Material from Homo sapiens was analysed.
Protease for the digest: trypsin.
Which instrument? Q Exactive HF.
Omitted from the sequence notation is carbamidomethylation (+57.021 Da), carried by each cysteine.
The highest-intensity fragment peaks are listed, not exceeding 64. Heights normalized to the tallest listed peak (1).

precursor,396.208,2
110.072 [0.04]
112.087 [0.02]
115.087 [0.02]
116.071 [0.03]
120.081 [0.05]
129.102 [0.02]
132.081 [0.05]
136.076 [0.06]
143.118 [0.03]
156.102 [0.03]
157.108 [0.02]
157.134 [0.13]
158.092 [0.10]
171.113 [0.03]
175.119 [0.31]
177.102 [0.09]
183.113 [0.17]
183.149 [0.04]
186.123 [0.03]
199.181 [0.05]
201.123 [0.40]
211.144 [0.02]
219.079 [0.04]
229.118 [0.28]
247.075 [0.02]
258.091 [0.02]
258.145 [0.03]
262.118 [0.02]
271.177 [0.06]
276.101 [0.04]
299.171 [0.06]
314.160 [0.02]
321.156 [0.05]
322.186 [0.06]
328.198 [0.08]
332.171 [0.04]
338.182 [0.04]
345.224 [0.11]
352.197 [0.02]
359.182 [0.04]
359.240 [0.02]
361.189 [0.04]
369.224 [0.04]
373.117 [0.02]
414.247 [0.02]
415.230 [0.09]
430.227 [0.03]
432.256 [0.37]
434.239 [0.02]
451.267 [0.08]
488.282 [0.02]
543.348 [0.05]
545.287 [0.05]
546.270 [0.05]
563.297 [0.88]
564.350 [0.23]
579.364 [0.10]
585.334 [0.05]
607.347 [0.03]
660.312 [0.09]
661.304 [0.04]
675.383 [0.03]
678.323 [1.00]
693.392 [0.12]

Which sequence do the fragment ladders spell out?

Converting the precursor at m/z 396.208 (2+) to neutral mass gives 790.401 Da.

y series, reading in from the C-terminus, initial value water plus a proton (19.018):
y1 175.119: +156.101 = R
y3 345.224: +170.105 = a gap that could be A + V, or G + L/I
y4 432.256: +87.032 = S
y5 563.297: +131.041 = M
y6 678.323: +115.026 = D
Between the last y ion and the whole peptide (MH+): 113.09 = L/I

Sequence with mass gaps: LDMS[gap 170.105]R. Leu and Ile weigh the same, so both are written L.

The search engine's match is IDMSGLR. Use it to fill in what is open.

GL accounts for the 170.105 gap (calc. 170.106).
The peptide's calculated mass is 790.401 Da.

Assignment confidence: 99%
Peak identities: immonium R-17 (112.087), int GL-28 (143.118), y1-18 (157.108), y1-17 (158.092), int GL (171.113), y1 (175.119), a2 (201.123), int MS (219.079), b2 (229.118), int DM (247.075), int MSG-18 (258.091), int SGL (258.145), y2-17 (271.177), int MSG (276.101), y3-17 (328.198), y3 (345.224), y4-18 (414.247), y4-17 (415.230), y4 (432.256), y5-18 (545.287), y5-17 (546.270), y5 (563.297), y6-18 (660.312), y6-17 (661.304), y6 (678.323)